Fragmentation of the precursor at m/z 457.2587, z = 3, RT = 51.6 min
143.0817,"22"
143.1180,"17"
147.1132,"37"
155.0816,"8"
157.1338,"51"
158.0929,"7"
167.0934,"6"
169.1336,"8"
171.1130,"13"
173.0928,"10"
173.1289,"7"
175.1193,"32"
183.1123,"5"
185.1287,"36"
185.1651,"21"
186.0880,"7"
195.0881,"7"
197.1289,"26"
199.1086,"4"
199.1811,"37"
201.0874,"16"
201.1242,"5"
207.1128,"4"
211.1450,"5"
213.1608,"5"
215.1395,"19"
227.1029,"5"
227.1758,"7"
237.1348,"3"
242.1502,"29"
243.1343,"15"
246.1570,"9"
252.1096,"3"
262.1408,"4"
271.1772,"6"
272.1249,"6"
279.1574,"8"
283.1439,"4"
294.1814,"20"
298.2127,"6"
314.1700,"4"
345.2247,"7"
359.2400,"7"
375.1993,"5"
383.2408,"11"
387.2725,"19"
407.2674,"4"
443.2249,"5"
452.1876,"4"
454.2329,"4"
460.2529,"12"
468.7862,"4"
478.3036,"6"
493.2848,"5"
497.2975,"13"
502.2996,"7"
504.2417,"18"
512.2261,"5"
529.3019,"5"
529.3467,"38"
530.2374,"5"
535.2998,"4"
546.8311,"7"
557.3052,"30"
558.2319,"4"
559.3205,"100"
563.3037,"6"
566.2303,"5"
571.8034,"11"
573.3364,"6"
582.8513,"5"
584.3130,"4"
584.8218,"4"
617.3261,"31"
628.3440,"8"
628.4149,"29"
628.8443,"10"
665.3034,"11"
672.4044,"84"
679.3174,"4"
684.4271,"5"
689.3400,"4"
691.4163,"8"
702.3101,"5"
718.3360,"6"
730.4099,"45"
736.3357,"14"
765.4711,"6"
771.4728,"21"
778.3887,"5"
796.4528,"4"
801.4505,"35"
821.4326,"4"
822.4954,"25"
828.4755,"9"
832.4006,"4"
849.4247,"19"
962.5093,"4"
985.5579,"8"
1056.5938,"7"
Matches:
1. LAEAYGHVGIAIR [high]
Calculated monoisotopic mass: 1368.7514 Da; Precursor mass error: +2.1 ppm; Intensity explained: 25%; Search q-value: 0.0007; Neutral mass: 1368.754 Da
Interpreted peaks: a2 (157.1338) | y5 (529.3467) | b2 (185.1287) | y1 (175.1193) | y6 (628.4149) | internal GIA (242.1502) | y8 (822.4954) | y7^2 (383.2408) | y12^2 (628.8443) | y9 (985.5579) | y3 (359.2400) | y1-NH3 (158.0929) | y10 (1056.5938) | internal AEA (272.1249) | y2-NH3 (271.1772) | y7 (765.4711) | internal IAI (298.2127) | y9^2 (493.2848) | b3 (314.1700) | y11-H2O^2 (584.3130)

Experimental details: The protease used was trypsin. Mass spectrometer: Orbitrap Exploris 480. Fragmentation method: HCD.